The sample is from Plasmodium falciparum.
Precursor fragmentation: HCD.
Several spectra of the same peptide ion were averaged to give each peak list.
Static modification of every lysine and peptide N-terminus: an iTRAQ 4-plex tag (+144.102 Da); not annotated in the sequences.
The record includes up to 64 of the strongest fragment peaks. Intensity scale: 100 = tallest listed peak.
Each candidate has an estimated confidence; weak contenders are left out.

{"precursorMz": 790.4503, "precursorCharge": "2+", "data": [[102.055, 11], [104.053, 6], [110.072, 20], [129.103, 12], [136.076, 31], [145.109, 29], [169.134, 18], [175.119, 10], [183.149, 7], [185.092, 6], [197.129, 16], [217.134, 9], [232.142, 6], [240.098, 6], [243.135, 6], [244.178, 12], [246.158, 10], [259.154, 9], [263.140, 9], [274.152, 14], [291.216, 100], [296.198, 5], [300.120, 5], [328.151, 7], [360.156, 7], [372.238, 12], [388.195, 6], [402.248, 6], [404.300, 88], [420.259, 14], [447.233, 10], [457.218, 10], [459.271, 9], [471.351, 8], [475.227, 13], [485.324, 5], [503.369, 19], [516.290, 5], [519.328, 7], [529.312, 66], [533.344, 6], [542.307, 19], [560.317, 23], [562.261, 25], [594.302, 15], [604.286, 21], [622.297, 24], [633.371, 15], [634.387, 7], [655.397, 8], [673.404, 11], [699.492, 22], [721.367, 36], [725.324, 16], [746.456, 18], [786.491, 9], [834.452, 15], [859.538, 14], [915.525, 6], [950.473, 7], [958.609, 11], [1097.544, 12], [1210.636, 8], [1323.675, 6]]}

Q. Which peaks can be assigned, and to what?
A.
ion	m/z
y1	291.22
y2	404.30
y3	519.33
y4	633.37
y5	746.46
y6	859.54
y7	958.61
b1	274.15
b2	388.20
b3	475.23
b4	622.30
b5	721.37
b6	834.45
b3-H2O	457.22
b4-H2O	604.29
a1	246.16
a3	447.23
a4	594.30
E immonium	102.06
cleaved tag	145.11

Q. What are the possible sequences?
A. ENSFVILNDIK
P(correct): 0.99

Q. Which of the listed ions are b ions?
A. b1, b2, b3, b4, b5 and b6.

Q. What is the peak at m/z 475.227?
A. What appears at m/z 475.227 is b3, namely the first 3 residues (ENS), charge 1+.

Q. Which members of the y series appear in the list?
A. y1, y2, y3, y4, y5, y6 and y7.